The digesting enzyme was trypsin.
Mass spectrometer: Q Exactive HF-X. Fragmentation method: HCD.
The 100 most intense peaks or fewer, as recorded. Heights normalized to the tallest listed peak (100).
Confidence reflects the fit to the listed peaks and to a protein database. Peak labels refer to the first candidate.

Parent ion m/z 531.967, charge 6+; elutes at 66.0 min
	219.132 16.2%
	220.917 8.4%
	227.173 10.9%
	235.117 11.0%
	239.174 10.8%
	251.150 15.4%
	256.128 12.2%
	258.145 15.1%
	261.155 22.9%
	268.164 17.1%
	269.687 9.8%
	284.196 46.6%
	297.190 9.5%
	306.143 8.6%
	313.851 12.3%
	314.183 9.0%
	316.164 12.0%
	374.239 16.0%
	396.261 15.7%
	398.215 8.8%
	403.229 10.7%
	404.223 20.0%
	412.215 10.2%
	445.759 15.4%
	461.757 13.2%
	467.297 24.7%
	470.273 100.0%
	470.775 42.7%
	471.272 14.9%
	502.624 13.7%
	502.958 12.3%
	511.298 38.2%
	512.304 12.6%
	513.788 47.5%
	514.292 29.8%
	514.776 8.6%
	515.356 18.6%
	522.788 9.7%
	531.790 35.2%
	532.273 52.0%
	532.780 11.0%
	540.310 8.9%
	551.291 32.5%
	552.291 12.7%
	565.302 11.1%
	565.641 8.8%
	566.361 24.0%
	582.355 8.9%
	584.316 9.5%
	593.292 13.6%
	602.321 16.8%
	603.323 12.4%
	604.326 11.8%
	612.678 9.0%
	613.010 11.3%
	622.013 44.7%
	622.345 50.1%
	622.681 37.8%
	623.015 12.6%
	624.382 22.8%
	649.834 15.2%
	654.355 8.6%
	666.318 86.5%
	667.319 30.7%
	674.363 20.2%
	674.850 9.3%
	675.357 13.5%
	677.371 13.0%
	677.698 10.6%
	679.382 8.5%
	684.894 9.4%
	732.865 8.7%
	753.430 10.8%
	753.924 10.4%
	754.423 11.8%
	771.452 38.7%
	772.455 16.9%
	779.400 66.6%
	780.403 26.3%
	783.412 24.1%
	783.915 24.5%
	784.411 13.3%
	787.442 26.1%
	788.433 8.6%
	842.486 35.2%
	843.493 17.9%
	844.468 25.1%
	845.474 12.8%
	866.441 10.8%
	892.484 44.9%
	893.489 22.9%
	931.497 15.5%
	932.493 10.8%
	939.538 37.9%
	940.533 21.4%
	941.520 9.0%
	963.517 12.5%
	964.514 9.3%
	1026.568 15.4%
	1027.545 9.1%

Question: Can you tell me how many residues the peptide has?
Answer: The peptide has 30 residues.

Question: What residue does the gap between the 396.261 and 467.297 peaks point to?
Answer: Observed difference: 71.036. Matching residue: alanine (A). Residue mass: 71.037.

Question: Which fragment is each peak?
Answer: {"261.155": "y2+", "374.239": "y3+", "511.298": "y4+", "624.382": "y5+", "771.452": "y6+", "842.486": "y7+", "939.538": "y8+", "470.273": "y8++", "313.851": "y8+++", "1026.568": "y9+", "513.788": "y9++", "963.517": "y27+++", "396.261": "b4+", "467.297": "b5+", "566.361": "b6+", "684.894": "b14++", "753.430": "b15++", "502.624": "b15+++", "540.310": "b16+++", "622.013": "b18+++", "654.355": "b19+++", "754.423": "y6-NH3+", "461.757": "y8-NH3++", "256.128": "GTP internal", "268.164": "PAV internal", "284.196": "AVL internal", "297.190": "KPA internal", "316.164": "PAF internal", "398.215": "FLH internal", "412.215": "NPSI internal", "314.183": "y8+++ M+1", "470.775": "y8++ M+1", "502.958": "b15+++ M+1", "512.304": "y4+ M+1", "514.292": "y9++ M+1", "622.345": "b18+++ M+1", "622.681": "b18+++ M+2", "623.015": "b18+++ M+3", "772.455": "y6+ M+1", "843.493": "y7+ M+1", "940.533": "y8+ M+1"}

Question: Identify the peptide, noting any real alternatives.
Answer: AVKPAVLGTPHSLPHLMNPSISPAFLHLNK
Reliability: high